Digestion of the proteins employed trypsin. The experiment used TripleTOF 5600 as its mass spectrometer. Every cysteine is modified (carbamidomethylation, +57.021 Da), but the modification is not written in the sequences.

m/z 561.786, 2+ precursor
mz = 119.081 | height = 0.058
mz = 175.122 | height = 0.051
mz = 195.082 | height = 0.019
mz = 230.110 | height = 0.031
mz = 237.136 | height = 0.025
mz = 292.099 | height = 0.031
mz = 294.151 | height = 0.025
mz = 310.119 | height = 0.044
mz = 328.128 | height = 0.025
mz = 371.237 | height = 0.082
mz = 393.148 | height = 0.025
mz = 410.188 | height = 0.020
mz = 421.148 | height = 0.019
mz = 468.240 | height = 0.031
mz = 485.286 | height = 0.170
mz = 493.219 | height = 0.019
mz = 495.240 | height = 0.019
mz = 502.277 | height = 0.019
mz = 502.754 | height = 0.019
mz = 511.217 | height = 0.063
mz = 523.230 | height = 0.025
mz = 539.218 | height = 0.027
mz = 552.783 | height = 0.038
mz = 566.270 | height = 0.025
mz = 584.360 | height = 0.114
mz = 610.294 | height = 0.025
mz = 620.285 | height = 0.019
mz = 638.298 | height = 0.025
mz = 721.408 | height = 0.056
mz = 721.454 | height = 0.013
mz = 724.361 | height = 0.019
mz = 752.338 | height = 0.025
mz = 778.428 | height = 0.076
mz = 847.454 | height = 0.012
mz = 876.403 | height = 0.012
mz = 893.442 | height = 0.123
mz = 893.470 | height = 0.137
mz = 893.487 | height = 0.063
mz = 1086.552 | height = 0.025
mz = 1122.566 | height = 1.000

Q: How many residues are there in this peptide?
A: It has 10 residues.

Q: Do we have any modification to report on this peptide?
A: No reportable modification.

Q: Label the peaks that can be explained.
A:
  175.12 y1 +R
  371.24 y3 +PV
  485.29 y4 +N
  584.36 y5 +V
  721.41 y6 +H
  778.43 y7 +G
  893.47 y8 +D
  230.11 b2 +TQ
  539.22 b5 +DGH
  638.30 b6 +V
  752.34 b7 +N
  502.75 y9-NH3^2
  620.29 b6-H2O
  610.29 a6
  552.78 p-H2O^2
  1122.57 p
  310.12 int DGH

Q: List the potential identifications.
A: TQDGHVNPVR
Est. probability: 99%
Not ruled out: n/a

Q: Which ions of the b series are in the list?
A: b2, b5, b6 and b7.